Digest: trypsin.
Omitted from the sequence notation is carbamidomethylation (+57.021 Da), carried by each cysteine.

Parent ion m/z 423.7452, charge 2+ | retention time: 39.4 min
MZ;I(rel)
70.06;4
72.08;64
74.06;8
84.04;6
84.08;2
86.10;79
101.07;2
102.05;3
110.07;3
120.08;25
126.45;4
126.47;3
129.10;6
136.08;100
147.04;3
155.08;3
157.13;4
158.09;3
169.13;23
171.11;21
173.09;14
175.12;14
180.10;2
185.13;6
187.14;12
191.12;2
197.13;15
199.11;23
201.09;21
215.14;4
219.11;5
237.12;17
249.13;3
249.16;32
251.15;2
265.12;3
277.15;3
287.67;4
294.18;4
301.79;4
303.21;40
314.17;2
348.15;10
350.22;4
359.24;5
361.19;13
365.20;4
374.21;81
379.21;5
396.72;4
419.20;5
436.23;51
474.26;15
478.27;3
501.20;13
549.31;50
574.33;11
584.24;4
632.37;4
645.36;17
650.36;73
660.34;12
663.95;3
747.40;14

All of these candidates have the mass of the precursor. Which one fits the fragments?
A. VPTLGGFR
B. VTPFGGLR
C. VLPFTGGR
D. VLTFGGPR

Choose A, VPTLGGFR.

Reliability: confident, 99%
Annotated peaks: 374.21 [y7^2]; 86.10 [L/I immonium]; 650.36 [y6]; 72.08 [V immonium]; 436.23 [y4]; 549.31 [y5]; 120.08 [F immonium]; 169.13 [a2]; 199.11 [PT internal]; 171.11 [LG internal]; 197.13 [b2]; 175.12 [y1]; 187.14 [TL-CO internal]; 74.06 [T immonium]; 379.21 [y3]; 215.14 [TL internal]; 365.20 [y7-H2O^2]; 158.09 [y1-NH3]